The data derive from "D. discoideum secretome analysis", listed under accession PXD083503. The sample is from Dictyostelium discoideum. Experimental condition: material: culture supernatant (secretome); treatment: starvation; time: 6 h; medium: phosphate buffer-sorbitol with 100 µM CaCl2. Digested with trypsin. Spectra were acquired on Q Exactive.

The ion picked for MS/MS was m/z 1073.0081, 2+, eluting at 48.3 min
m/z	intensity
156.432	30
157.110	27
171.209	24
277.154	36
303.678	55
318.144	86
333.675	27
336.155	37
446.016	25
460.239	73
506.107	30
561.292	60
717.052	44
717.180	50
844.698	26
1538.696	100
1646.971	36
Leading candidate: ATYLGTPFDASSLEMTPSEK
Reliability: 60%
Precursor neutral mass: 2144.002 Da
Fragment annotation:
156.432	30	none
157.110	27	none
171.209	24	none
277.154	36	internal YL
303.678	55	none
318.144	86	b3-H2O
333.675	27	none
336.155	37	b3
446.016	25	none
460.239	73	y4
506.107	30	none
561.292	60	y5
717.052	44	none
717.180	50	none
844.698	26	none
1538.696	100	y14
1646.971	36	none